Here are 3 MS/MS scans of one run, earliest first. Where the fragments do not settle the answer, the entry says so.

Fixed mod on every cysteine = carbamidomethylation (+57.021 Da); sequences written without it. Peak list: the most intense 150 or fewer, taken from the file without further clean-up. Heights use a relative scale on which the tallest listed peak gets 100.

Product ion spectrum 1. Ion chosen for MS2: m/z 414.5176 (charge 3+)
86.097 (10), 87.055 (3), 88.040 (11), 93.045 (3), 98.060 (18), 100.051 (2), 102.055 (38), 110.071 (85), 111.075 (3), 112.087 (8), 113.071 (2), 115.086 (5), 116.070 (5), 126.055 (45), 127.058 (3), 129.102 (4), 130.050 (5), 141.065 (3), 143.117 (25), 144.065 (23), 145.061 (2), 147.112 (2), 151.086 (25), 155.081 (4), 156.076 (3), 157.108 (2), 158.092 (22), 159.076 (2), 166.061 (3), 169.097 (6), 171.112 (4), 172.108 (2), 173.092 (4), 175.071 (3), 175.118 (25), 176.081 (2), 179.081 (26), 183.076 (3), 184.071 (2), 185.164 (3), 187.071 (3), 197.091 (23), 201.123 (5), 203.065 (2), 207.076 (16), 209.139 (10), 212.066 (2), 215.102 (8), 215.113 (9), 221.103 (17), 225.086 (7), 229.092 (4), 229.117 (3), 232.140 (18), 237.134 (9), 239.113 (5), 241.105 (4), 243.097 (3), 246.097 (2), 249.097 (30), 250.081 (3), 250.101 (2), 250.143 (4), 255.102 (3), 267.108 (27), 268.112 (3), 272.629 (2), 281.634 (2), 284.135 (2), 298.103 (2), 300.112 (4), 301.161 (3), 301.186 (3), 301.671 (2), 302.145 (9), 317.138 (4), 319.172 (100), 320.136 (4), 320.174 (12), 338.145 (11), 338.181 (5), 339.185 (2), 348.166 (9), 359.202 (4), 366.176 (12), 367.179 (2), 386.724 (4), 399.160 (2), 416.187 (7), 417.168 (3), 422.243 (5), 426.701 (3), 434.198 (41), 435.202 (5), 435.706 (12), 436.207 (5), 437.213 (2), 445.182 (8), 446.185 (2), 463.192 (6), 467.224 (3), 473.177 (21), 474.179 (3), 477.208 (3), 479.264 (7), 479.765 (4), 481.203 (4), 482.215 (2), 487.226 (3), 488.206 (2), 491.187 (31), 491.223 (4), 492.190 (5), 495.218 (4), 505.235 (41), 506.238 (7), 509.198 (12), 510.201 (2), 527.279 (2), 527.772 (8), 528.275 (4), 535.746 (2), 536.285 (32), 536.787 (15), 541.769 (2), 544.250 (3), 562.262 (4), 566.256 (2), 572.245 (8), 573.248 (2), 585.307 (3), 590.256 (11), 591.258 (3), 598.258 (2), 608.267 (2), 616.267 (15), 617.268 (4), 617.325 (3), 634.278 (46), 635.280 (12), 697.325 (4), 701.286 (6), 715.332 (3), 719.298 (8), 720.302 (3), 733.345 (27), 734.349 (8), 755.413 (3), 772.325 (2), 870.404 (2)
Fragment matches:
175.118 y1
232.140 y2
319.172 y3
434.198 y4
505.235 y5
634.278 y6
733.345 y7
870.404 y8
435.706 y8 2+
535.746 y10 2+
243.097 b2
509.198 b4
255.102 b4 2+
608.267 b5
157.108 y1-H2O
158.092 y1-NH3
215.113 y2-NH3
301.161 y3-H2O
302.145 y3-NH3
151.086 y3-H2O 2+
416.187 y4-H2O
417.168 y4-NH3
487.226 y5-H2O
488.206 y5-NH3
616.267 y6-H2O
715.332 y7-H2O
426.701 y8-H2O 2+
491.223 y9-H2O 2+
225.086 b2-H2O
491.187 b4-H2O
246.097 b4-H2O 2+
590.256 b5-H2O
719.298 b6-H2O
144.065 a1
215.102 a2
481.203 a4
145.061 internal SG
159.076 internal AD-CO
175.071 internal DS-CO
187.071 internal AD
201.123 internal VE-CO
203.065 internal DS
209.139 internal HV-CO
229.117 internal VE
237.134 internal HV
239.113 internal EH-CO
249.097 internal EH-H2O
267.108 internal EH
320.136 internal AEH-H2O
338.145 internal AEH
348.166 internal EHV-H2O
366.176 internal EHV
437.213 internal AEHV
495.218 internal EHVE
88.040 imm D
102.055 imm E
110.071 imm H
112.087 imm R-NH3
111.075 imm H isotope
250.101 internal EH-H2O isotope
268.112 internal EH isotope
320.174 y3 isotope
367.179 internal EHV isotope
435.202 y4 isotope
436.207 y8 2+ isotope
492.190 b4-H2O isotope
506.238 y5 isotope
510.201 b4 isotope
591.258 b5-H2O isotope
617.268 y6-H2O isotope
635.280 y6 isotope
720.302 b6-H2O isotope
734.349 y7 isotope
Putative IDs:
  [Acetyl]-EAEHVEADSGR (fairly confident, 85%)
Calculated monoisotopic mass: 1240.5320 Da | Intensity explained: 66% | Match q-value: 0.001 | Stretches of unproven order: none

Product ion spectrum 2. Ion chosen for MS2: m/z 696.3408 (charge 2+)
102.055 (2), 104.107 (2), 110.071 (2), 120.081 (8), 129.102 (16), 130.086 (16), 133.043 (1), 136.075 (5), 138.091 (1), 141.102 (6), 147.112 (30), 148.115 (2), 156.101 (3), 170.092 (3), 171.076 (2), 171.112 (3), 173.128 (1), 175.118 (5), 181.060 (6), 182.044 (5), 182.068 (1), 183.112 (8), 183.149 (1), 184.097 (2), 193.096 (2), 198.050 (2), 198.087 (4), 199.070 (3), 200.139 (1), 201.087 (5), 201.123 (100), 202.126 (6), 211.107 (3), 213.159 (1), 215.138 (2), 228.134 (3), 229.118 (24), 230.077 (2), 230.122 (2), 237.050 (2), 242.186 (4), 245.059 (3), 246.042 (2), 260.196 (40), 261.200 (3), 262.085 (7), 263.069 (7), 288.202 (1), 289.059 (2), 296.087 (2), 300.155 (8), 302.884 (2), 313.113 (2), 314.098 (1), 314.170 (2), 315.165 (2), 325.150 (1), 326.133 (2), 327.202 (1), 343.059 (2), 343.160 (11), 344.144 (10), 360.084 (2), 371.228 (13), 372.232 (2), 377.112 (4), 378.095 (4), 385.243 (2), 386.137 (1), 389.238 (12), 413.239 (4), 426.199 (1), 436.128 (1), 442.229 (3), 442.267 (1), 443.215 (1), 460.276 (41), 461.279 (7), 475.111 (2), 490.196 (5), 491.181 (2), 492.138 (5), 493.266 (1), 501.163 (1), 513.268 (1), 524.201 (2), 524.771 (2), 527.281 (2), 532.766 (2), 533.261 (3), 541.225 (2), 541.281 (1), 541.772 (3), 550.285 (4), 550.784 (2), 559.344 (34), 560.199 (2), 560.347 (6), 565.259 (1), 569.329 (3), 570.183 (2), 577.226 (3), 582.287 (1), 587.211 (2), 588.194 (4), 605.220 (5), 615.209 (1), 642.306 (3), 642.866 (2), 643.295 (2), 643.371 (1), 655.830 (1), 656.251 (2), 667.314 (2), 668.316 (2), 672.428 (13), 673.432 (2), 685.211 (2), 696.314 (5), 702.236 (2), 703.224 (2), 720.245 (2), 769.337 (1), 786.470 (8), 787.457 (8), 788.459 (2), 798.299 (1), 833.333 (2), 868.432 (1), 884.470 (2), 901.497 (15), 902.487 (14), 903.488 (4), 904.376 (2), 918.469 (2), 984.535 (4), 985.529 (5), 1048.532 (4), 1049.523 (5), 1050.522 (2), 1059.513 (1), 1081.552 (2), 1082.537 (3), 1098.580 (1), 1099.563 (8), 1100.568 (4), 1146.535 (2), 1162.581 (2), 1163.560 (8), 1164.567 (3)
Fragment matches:
147.112 y1
260.196 y2
389.238 y3
559.344 y5
902.487 y8
1049.523 y9
1163.560 y10
582.287 y10 2+
229.118 b2
343.160 b3
490.196 b4
833.333 b7
129.102 y1-H2O
130.086 y1-NH3
242.186 y2-H2O
371.228 y3-H2O
884.470 y8-H2O
1099.563 y10-CH4SO
1146.535 y10-NH3
550.285 y10-CH4SO 2+
211.107 b2-H2O
325.150 b3-H2O
326.133 b3-NH3
426.199 b4-CH4SO
769.337 b7-CH4SO
201.123 a2
315.165 a3
171.112 internal LG
213.159 internal VL
262.085 internal NM[Oxidation]
300.155 internal LGE
344.144 internal EN[Deamidated]V
413.239 internal LGEL
491.181 internal M[Oxidation]EN[Deamidated]V
102.055 imm E
148.115 y1 isotope
202.126 a2 isotope
230.122 b2 isotope
261.200 y2 isotope
372.232 y3-H2O isotope
550.784 y10-CH4SO 2+ isotope
560.347 y5 isotope
903.488 y8 isotope
1050.522 y9 isotope
1100.568 y10-CH4SO isotope
1164.567 y10 isotope
Putative IDs:
  VENM[Oxidation]EN[Deamidated]VLGELK (tentative, 45%)
  VEM[Oxidation]NEN[Deamidated]VLGELK (doubtful, 10%)
  VEM[Oxidation]N[Deamidated]ENVLGELK (doubtful, 10%)
  VEM[Oxidation]NN[Deamidated]EVLGELK (doubtful, 10%)

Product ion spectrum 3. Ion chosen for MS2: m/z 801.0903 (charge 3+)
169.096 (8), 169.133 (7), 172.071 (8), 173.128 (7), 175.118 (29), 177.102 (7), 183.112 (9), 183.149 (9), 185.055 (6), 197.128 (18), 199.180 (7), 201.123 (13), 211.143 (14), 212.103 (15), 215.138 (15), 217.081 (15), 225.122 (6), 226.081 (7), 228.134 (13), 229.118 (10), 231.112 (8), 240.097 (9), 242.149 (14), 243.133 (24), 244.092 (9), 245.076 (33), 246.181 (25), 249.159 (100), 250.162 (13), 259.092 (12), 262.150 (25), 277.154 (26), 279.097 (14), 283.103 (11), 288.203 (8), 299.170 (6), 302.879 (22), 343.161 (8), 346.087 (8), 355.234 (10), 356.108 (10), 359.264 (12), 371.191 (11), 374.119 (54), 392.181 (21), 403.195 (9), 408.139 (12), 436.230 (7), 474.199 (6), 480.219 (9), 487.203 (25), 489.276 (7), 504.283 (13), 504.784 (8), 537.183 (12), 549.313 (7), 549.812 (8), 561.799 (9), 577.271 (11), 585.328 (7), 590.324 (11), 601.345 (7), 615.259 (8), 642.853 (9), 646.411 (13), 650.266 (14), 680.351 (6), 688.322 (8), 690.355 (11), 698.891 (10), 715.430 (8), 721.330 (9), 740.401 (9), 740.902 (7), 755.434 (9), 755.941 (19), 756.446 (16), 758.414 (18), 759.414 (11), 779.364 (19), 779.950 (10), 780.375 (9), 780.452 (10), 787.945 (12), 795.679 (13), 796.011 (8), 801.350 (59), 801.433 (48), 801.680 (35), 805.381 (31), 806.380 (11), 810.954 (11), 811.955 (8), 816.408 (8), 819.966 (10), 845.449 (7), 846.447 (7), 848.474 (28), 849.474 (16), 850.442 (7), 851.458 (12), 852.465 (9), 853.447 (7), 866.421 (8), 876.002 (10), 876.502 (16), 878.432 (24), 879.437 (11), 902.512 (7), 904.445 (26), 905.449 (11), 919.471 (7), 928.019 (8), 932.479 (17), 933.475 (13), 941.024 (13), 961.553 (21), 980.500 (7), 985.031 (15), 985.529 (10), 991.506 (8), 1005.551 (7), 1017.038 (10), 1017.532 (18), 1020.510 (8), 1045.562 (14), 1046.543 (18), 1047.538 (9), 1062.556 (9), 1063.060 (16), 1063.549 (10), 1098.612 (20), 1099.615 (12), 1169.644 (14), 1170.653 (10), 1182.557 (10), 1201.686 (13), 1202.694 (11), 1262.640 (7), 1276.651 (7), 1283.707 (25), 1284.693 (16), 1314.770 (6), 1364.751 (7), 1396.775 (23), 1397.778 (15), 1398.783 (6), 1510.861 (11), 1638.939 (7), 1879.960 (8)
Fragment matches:
246.181 y2
359.264 y3
646.411 y6
848.474 y8
961.553 y9
1098.612 y10
549.812 y10 2+
1169.644 y11
585.328 y11 2+
1283.707 y12
1396.775 y13
698.891 y13 2+
755.434 y14 2+
819.966 y15 2+
876.502 y16 2+
941.024 y17 2+
1005.551 y18 2+
1063.060 y19 2+
277.154 b2
392.181 b3
650.266 b5
878.432 b15 2+
810.954 y15-H2O 2+
249.159 a2
299.170 internal LNA
356.108 internal DEE-H2O
374.119 internal DEE
408.139 internal YDE
436.230 internal LNAH
487.203 internal DEEI
537.183 internal YDEE
250.162 a2 isotope
849.474 y8 isotope
1099.615 y10 isotope
1170.653 y11 isotope
1397.778 y13 isotope
1398.783 y13 2nd isotope
Putative IDs:
  LYDEEIQ[Deamidated]ILNAHISDTSVIVK (leaning, 75%)
  LYDEEIQILNAHISDTSVIVK via the M+1 peak (doubtful, 20%)
A deamidated peptide is hard to tell from a heavier isotope of the unmodified one.

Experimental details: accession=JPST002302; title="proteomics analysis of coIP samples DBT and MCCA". The sample derives from Mus musculus. Sample conditions: treatment: anti-MCCA antibody pull-down. Digested with trypsin. How were the spectra acquired? On Q Exactive, using HCD.